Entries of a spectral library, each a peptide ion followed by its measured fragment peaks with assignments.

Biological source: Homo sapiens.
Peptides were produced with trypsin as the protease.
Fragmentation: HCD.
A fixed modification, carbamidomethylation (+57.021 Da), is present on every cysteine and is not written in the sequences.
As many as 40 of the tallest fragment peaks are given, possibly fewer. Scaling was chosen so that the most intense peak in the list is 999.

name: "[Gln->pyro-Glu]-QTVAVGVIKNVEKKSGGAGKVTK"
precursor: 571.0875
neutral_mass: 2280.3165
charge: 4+
mz: [102.055, 104.053, 110.072, 120.081, 129.102, 136.076, 137.117, 143.118, 146.063, 147.113, 171.113, 174.059, 181.139, 185.092, 266.151, 284.161, 294.145, 312.155, 355.196, 371.739, 383.192, 466.779, 498.813, 553.847, 594.690, 595.349, 600.694, 633.717, 634.052, 653.396, 657.400, 657.730, 665.371, 675.065, 701.905, 709.941, 717.425, 765.951, 804.454, 822.495]
intensity: [222, 303, 241, 119, 999, 153, 599, 309, 289, 118, 169, 151, 102, 112, 163, 97, 453, 550, 134, 232, 527, 125, 129, 118, 179, 105, 849, 199, 334, 134, 241, 390, 107, 168, 128, 170, 130, 172, 354, 164]
ion: ["immonium E", null, null, null, "y1-H2O", null, null, "internal VA-CO", null, "y1", "internal VA", null, null, "a2", null, "a3", "b3-H2O", "b3", "a4", null, "b4", "y10++", null, null, null, "y12++", "y18+++", "y19+++", "y19+++ M+1", null, "y20+++", "y20+++ M+1", null, null, "y14++", null, "y8", "y15++", "y9", "y16++"]
ID confidence: 0.99